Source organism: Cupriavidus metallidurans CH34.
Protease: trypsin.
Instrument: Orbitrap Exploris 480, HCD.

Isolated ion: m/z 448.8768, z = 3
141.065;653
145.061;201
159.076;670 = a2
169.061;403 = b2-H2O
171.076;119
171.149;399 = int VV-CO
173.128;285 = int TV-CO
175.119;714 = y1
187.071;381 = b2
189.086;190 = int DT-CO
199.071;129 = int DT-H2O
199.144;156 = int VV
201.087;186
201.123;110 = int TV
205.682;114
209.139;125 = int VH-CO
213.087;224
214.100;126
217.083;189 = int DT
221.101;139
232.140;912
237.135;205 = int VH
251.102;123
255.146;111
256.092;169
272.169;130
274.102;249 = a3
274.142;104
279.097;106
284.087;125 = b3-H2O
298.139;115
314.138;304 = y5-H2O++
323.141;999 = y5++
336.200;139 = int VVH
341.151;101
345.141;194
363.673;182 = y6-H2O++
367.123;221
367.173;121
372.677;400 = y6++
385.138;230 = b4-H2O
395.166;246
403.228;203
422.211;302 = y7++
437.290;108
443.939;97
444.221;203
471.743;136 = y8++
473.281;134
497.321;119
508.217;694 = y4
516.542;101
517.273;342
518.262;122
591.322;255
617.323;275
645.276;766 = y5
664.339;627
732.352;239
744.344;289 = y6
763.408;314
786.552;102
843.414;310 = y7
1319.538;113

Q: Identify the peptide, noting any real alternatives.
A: EGDTVVVHSMDR
Estimated probability: 99%
Runners-up: nothing close

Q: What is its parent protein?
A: Serine-based site-specific recombinase activity TnpR (Resolvase) Tn6050 (tnpR, Q1LEG5), residues 54 to 65.